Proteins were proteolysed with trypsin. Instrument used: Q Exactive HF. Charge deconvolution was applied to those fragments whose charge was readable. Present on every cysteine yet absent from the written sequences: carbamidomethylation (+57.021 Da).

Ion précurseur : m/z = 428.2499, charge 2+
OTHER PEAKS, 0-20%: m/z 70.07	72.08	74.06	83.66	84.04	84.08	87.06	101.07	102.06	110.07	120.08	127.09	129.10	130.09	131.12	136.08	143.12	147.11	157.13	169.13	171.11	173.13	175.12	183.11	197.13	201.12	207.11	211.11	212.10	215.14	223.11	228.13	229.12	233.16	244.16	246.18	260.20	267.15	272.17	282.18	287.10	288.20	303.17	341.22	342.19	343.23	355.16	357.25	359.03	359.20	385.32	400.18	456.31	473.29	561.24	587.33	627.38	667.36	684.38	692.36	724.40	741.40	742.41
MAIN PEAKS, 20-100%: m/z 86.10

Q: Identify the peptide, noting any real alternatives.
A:
1. LDGNLPVK: 99%

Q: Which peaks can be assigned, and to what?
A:
| m/z | ion |
|---|---|
| 70.07 | imm P |
| 72.08 | imm V |
| 84.08 | imm K-NH3 |
| 86.10 | imm L/I |
| 87.06 | imm N |
| 129.10 | y1-H2O |
| 130.09 | y1-NH3 |
| 147.11 | y1 |
| 169.13 | int(PV-CO) |
| 197.13 | int(PV) |
| 201.12 | a2 |
| 211.11 | b2-H2O |
| 228.13 | int(NL) |
| 229.12 | b2 |
| 246.18 | y2 |
| 287.10 | int(DGN) |
| 343.23 | y3 |
| 400.18 | b4 |
| 456.31 | y4 |
| 627.38 | y6 |
| 692.36 | b7-NH3 |
| 724.40 | y7-H2O |
| 742.41 | y7 |

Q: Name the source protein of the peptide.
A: Phosphatidylinositol 3-kinase VPS34 (VPS34, P42339), residues 25 to 32 (not unique: other genes encoding it, 3).

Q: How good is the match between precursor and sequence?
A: The calculated m/z equals 428.2504; accordingly, the error equals -1.1 ppm.